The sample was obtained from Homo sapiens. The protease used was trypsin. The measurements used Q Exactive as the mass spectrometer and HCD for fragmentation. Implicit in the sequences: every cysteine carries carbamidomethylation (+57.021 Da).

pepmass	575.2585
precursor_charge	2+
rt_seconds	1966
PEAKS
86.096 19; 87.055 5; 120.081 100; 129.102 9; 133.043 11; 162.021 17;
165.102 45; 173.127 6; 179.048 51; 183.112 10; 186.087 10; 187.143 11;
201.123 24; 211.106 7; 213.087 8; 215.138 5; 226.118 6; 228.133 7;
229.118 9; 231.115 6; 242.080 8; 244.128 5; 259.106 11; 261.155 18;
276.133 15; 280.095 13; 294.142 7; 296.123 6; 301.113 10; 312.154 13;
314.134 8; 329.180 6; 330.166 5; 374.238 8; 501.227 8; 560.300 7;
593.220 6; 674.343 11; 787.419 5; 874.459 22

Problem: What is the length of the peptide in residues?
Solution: Peptide length = 10 residues.

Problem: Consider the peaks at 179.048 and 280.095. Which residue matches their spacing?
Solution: A difference of 101.047 is observed; it matches threonine (T), residue mass 101.048.

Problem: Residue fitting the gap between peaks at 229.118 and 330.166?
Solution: It works out to 101.048, which fits threonine (T) (residue mass 101.048).

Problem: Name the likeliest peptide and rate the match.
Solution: EVTINPDTTC
Reliability: 99%
Close rivals: none

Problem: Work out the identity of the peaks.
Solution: {"Imm-L/I": 86.096, "Imm-N": 87.055, "Imm-C(cam)": 133.043, "y1": 179.048, "a2": 201.123, "b2-H2O": 211.106, "b2": 229.118, "y2": 280.095, "int PDT-H2O": 296.123, "b3-H2O": 312.154, "int PDT": 314.134, "int TIN": 329.180, "b3": 330.166, "y5": 593.220}

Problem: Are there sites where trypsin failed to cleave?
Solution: Missed cleavages: none.

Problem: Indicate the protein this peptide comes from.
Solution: Pancreatic alpha-amylase (AMY2A, P04746), residues 384 to 393; it is shared, with other genes numbering 2.

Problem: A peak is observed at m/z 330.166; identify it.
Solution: The annotation at m/z 330.166 is b3, which stands for the first 3 residues (EVT), charge 1+.